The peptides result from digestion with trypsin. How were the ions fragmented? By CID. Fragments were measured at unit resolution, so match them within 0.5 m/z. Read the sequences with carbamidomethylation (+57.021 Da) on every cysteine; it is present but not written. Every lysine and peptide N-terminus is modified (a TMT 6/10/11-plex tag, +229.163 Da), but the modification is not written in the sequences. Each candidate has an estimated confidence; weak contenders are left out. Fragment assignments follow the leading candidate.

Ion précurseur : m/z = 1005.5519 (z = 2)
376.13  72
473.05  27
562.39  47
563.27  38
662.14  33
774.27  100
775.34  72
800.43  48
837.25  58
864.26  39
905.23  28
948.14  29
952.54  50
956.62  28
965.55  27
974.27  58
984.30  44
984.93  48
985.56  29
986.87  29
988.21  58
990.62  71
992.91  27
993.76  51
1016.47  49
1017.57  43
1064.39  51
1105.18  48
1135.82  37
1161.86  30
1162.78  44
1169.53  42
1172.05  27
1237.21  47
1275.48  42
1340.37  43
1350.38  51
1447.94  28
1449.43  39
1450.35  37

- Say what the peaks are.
  - y1, 376.13
- y2, 562.39
- y4, 774.27
- b5, 864.26
- y8, 1275.48

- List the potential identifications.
  QLTYEEQDLVWK 0.99